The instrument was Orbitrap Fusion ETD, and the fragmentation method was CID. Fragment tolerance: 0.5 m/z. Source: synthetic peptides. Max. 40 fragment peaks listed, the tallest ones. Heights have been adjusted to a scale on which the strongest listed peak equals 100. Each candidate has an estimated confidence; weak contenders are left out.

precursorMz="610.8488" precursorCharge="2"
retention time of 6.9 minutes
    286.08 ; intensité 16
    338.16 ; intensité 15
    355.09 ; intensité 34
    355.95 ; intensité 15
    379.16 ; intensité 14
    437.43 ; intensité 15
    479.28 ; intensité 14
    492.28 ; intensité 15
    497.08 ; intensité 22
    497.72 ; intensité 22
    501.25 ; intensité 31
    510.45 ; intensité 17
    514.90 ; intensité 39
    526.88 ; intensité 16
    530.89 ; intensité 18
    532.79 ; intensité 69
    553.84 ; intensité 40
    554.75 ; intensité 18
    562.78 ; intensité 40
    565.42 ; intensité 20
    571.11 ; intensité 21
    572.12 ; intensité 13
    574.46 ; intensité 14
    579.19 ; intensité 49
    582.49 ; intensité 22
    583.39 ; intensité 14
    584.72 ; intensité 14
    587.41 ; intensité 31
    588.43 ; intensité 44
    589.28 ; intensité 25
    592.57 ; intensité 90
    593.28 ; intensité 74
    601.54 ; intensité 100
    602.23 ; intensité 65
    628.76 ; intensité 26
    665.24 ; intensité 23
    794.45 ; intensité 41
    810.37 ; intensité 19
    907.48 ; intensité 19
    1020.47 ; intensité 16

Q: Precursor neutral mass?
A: Neutral mass = 2 × (m/z − 1.00728) = 1219.683 Da.

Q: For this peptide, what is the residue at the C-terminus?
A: It is arginine (R).

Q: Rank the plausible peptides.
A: LSLLEDIVYR
Chance of being right: 0.99
Alternatives: none found

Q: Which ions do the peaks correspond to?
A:
286.08,a3
338.16,y2
437.43,y3
601.54,prec-H2O++
665.24,y5
794.45,y6
907.48,y7
1020.47,y8

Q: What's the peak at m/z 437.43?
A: The peak at m/z 437.43 is y3: the last 3 residues (VYR), charge 1+.

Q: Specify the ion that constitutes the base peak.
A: m/z 601.54 = prec-H2O++; the whole peptide after loss of water.

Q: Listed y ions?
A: y2, y3, y5, y6, y7 and y8.